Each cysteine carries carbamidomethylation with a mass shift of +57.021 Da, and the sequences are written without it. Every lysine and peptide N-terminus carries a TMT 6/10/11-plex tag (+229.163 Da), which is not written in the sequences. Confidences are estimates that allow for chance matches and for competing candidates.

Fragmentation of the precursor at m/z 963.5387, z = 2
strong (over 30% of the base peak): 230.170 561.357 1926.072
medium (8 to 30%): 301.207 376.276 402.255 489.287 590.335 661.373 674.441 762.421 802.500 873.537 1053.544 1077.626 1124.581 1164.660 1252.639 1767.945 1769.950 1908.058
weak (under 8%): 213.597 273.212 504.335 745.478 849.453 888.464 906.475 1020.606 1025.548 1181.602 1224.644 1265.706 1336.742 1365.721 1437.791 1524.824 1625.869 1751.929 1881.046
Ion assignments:
1926.07 parent+
230.17 cleaved tag
561.36 y3+
376.28 y1+
802.50 y6+
301.21 b1+
661.37 b5+
674.44 y4+
590.34 b4+
1252.64 b12+
402.26 b2+
873.54 y7+
489.29 b3+
762.42 b6+
1164.66 y10+
1053.54 b9+
1077.63 y9+
1124.58 b10+
273.21 a1+
1181.60 b11+
1265.71 y11+
906.48 b8+
745.48 y5+
504.34 y2+
1365.72 b13+
1336.74 y12+
849.45 b7+
1625.87 y15+
1025.55 a9+
1437.79 y13+
1020.61 y8+
1524.82 y14+
888.46 b8-H2O+
1224.64 a12+
Rank 1: ATSTATSGFAGAIGQK
Estimated probability: 0.99
Mods: only the fixed ones
Error: +0.2 ppm
Explained intensity: 90%
Backbone bonds with an ion: 15 of 15
Protein match: Peroxisomal multifunctional enzyme type 2 (HSD17B4, P51659)
Residues: 316-331
Neutral mass: 1925.063 Da

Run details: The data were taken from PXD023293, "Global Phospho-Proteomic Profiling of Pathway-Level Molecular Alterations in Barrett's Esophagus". Organism(s): Homo sapiens. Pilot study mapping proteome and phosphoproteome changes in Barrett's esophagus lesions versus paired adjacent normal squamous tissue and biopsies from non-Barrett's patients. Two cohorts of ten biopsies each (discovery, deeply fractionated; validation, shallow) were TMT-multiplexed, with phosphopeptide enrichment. Experimental condition: material: esophageal biopsy; multiplexed: Barrett's esophagus, paired adjacent normal and non-Barrett's control biopsies. The proteins were cleaved with trypsin. The instrument was Q Exactive HF-X. These are deconvoluted peaks, so an ion of higher charge, the precursor included, can appear at its 1+ m/z.